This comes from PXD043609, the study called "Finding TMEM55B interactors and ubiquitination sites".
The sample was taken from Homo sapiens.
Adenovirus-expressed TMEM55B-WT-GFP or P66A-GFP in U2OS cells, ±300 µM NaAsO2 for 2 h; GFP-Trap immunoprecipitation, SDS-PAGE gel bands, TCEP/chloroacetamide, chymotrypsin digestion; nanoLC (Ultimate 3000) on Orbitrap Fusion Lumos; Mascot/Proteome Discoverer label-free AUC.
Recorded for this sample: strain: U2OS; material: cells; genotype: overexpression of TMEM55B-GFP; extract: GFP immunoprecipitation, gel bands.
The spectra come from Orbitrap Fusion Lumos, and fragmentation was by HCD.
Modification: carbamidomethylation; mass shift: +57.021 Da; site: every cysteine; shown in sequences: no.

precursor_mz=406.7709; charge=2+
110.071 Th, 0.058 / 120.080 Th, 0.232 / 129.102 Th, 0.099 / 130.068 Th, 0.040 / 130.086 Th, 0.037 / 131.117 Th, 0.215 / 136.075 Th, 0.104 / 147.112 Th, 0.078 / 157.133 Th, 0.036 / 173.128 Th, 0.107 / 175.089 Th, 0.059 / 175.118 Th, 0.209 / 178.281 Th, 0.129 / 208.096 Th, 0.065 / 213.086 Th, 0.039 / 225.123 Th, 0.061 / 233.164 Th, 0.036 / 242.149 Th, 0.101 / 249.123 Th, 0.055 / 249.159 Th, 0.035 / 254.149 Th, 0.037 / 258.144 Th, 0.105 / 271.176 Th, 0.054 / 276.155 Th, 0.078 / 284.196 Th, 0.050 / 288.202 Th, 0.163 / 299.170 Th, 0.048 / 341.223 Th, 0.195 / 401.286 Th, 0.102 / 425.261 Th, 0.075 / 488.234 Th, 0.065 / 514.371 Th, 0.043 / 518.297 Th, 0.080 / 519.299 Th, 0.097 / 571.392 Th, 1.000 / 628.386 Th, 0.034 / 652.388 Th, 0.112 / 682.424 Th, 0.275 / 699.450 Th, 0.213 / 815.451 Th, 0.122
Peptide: LQGLILR
Conf.: 99%
Could also be: nothing close
PTMs: none | Chemical formula: C37H69N11O9 | Calculated mass: 811.5280 Da | Precursor error: -0.9 ppm | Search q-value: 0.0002 | Protein match: H(+)/Cl(-) exchange transporter 7 (CLCN7, P51798) | Taxon: Homo sapiens | Measured neutral mass: 811.527 Da
Fragment assignments:
y5: 571.392
y6-NH3: 682.424
y6: 699.450
y1: 175.118
y2: 288.202
y3: 401.286
b2: 242.149
b2-NH3: 225.123
a3: 271.176
internal-GLI: 284.196
b3: 299.170
y4: 514.371